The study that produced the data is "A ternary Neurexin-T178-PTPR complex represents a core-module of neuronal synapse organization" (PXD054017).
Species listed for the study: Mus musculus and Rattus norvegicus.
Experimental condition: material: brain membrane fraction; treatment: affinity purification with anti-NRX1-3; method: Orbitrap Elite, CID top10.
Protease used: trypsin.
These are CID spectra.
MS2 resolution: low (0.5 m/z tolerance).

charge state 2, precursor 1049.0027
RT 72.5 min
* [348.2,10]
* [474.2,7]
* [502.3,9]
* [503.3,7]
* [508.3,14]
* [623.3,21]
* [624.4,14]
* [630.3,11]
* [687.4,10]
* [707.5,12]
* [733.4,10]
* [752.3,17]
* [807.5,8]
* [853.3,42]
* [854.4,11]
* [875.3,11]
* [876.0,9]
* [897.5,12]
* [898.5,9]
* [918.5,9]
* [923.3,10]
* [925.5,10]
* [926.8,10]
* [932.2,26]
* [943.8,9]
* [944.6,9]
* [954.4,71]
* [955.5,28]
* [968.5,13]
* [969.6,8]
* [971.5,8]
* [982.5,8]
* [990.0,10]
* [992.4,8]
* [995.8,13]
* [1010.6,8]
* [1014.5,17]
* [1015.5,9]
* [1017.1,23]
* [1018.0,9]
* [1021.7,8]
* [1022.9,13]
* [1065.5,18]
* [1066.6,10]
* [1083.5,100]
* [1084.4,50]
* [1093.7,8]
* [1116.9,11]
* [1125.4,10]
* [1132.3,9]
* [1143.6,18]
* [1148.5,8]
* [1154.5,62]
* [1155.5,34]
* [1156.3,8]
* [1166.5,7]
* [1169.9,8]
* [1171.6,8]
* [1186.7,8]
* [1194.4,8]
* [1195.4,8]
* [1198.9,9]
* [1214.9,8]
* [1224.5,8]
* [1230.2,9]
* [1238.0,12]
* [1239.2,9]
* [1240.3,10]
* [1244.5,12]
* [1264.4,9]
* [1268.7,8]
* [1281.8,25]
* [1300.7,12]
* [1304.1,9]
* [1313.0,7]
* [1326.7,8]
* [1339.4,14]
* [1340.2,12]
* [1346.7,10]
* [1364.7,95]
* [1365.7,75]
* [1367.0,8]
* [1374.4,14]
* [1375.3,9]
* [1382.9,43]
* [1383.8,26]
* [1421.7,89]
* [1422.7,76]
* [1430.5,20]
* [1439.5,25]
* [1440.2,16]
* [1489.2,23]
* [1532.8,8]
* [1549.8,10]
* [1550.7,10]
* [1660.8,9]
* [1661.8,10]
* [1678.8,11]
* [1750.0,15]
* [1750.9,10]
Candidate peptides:
1. AYIAT(fo)QGPLAETTEDFWR | probable, 85%
Chemical formula: C95H137N23O31
Error: +2.7 ppm
Explained intensity: 55%
Bonds covered: 13 of 17
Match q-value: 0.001
Peaks accounted for:
mz,ion
1083.5,y8+
1364.7,y11+
1421.7,y12+
1422.7,y12+ iso1
1365.7,y11+ iso1
954.4,y7+
1154.5,y9+
1084.4,y8+ iso1
853.3,y6+
1155.5,y9+ iso1
955.5,y7+ iso1
932.2,y16++
623.3,y4+
1065.5,y8-H2O+
1143.6,b11+
1014.5,b10+
752.3,y5+
508.3,y3+
1244.5,b12+
854.4,y6+ iso1
1678.8,y14+
733.4,b7+
1550.7,y13+ iso1
925.5,b9-H2O+
1346.7,y11-H2O+
1549.8,y13+
348.2,b3+
1066.6,y8-H2O+ iso1
1660.8,y14-H2O+
1015.5,b10+ iso1